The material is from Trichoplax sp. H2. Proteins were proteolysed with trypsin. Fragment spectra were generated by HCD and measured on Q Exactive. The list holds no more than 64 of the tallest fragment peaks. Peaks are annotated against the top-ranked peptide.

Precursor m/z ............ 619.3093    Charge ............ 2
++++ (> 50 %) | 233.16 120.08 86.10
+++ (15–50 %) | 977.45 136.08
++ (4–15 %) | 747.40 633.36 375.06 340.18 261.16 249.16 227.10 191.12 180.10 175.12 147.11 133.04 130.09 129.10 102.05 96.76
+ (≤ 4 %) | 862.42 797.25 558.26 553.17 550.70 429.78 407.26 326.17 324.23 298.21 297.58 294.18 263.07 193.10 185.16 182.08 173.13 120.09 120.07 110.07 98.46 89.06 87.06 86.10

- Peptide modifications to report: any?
  No, none to report.

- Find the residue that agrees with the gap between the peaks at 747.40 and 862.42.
  The peaks are 115.02 apart, matching aspartate (D) with residue mass 115.03.

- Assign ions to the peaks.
  86.10 imm L/I; 87.06 imm N; 102.05 imm E; 120.08 imm F; 129.10 y(1)-H2O; 130.09 y(1)-NH3; 147.11 y(1); 227.10 int PE; 233.16 a(2); 261.16 b(2); 294.18 y(2); 340.18 int PEL; 407.26 y(3); 633.36 y(5); 747.40 y(6); 862.42 y(7); 977.45 y(8)

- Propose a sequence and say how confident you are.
  FIDDNPELFK
Assignment confidence: 99%